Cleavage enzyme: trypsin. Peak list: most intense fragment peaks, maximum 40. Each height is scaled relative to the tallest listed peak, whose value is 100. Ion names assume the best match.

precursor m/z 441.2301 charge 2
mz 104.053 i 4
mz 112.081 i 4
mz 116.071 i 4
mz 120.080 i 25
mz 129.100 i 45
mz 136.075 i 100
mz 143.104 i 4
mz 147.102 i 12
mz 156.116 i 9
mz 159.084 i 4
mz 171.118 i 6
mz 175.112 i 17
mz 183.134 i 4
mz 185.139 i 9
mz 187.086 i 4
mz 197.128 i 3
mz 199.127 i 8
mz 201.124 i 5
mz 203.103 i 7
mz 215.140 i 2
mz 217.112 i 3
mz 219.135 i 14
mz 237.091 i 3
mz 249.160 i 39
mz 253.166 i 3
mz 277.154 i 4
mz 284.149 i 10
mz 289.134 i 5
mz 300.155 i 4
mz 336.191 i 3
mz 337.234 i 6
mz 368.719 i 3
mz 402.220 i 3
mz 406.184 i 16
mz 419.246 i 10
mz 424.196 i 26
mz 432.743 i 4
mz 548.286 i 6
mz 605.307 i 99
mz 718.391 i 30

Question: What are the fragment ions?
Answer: 104.053 (immonium M), 136.075 (immonium Y), 249.160 (a2), 277.154 (b2), 289.134 (y2-NH3), 300.155 (internal-LGE), 402.220 (y3-NH3), 419.246 (y3), 548.286 (y4), 605.307 (y5), 718.391 (y6)

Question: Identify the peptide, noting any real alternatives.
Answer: YLGEIMR
How sure: very likely
Not ruled out: none in contention

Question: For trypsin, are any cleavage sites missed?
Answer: The peptide contains none.

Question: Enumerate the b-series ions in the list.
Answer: b2.